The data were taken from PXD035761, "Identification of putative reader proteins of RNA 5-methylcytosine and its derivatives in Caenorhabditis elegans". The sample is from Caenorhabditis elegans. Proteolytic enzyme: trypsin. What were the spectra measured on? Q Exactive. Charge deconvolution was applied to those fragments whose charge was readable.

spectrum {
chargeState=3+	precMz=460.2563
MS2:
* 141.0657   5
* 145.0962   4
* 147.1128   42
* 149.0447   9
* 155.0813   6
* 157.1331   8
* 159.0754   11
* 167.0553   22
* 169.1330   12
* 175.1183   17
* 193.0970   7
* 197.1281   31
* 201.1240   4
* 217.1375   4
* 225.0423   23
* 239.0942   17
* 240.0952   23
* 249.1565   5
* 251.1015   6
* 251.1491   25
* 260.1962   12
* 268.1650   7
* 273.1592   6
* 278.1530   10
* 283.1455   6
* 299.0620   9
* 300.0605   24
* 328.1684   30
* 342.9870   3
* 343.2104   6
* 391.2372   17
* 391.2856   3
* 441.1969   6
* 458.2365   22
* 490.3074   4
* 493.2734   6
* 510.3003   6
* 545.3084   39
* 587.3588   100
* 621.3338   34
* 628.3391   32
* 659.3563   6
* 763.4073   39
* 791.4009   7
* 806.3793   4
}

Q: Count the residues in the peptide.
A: 12 amino acid residues.

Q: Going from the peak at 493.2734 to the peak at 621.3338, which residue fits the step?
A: The spacing of 128.0604 matches glutamine (Q), whose residue mass is 128.0586.

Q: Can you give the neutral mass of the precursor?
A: Subtract 1.00728 from the m/z and multiply the result by 3: 1377.747 Da.

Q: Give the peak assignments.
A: 147.1128 = y1, 278.1530 = y2, 391.2372 = y3, 545.3084 = y5, 273.1592 = y5^2, 659.3563 = y6, 251.1491 = b2, 493.2734 = b4, 621.3338 = b5, 268.1650 = int(PGL)

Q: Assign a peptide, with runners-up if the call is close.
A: LHLEQVNPGLMK 0.99

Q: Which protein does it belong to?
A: glutamate synthase (NADH) (CELE_W07E11.1, K8F7V7), residues 474 to 485.

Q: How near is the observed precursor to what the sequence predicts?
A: Since the calculated m/z is 460.2552, the error works out to +2.3 ppm.

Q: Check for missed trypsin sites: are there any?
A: Count: 0.

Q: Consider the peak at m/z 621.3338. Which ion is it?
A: The peak at m/z 621.3338 comes from b5, that is, the first 5 residues (LHLEQ), charge 1+.